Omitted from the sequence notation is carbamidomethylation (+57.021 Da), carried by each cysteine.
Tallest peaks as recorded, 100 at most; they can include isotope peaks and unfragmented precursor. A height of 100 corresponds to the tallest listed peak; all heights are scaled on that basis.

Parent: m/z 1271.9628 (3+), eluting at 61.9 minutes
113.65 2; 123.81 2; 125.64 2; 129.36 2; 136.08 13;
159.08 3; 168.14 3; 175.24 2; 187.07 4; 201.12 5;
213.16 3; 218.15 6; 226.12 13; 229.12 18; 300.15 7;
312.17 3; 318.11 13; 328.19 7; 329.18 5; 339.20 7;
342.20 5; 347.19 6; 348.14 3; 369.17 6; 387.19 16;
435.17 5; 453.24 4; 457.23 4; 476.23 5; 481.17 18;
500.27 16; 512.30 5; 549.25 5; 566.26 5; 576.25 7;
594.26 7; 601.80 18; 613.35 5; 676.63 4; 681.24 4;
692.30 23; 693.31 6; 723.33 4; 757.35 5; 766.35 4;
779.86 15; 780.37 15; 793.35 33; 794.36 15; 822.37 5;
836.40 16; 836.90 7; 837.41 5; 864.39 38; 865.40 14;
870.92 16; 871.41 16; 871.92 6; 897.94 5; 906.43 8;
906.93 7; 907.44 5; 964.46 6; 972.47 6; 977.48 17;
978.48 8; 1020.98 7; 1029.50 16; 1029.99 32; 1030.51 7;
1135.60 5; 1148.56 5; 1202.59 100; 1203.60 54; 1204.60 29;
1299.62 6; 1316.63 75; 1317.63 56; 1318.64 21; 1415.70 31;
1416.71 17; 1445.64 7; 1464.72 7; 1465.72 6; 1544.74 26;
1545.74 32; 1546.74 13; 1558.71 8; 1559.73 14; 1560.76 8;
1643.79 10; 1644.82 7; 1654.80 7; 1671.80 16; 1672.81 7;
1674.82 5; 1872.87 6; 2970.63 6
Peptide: EGMYIAEEIHNTGLLSALDLVEVNPQLATSEEEAK [99%]
Elemental formula: C165H265N41O60S
Calculated mass: 3812.8666 Da
Precursor error: -0.0 ppm
Matched intensity: 80%
Bonds covered: 20 of 34
Source protein: Arginase-2, mitochondrial (ARG2, P78540)
Location: 275-309
Taxon: Homo sapiens
Order taken from the database: E1-G2, A6-G13, S16-D19, P25-Q26, S30-E31, A34-K35
Peaks accounted for: immonium Y 136.08 | a2 159.08 | b2 187.07 | y2-17 201.12 | int LV 213.16 | y2 218.15 | int PQ 226.12 | int LD 229.12 | int ALD 300.15 | b3 318.11 | int DLV 328.19 | y3-18 329.18 | int PQL 339.20 | int LDL 342.20 | y3 347.19 | int SALD 387.19 | int DLVE 457.23 | y4 476.23 | b4 481.17 | a5 566.26 | b5-18 576.25 | b5 594.26 | y11^2+ 601.80 | y6 692.30 | b13^2+ 723.33 | b14^2+ 779.86 | y7 793.35 | y7 iso1 794.36 | b15^2+ 836.40 | b15^2+ iso1 836.90 | y8 864.39 | y8 iso1 865.40 | b16-18^2+ 870.92 | b16-18^2+ iso1 871.41 | b16-18^2+ iso2 871.92 | b17-18^2+ 906.43 | b17-18^2+ iso1 906.93 | b17-18^2+ iso2 907.44 | y9 977.48 | y9 iso1 978.48 | b19-17^2+ 1020.98 | b19^2+ 1029.50 | y11 1202.59 | y11 iso1 1203.60 | y11 iso2 1204.60 | y12 1316.63 | y12 iso1 1317.63 | y12 iso2 1318.64 | y13 1415.70 | y13 iso1 1416.71 | b13 1445.64 | y14 1544.74 | y14 iso1 1545.74 | y14 iso2 1546.74 | b14 1558.71 | b14 iso1 1559.73 | y15 1643.79 | b15 1671.80 | b15 iso1 1672.81

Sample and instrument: Species: Homo sapiens. The proteins had been digested by trypsin. MS/MS fragmentation: HCD.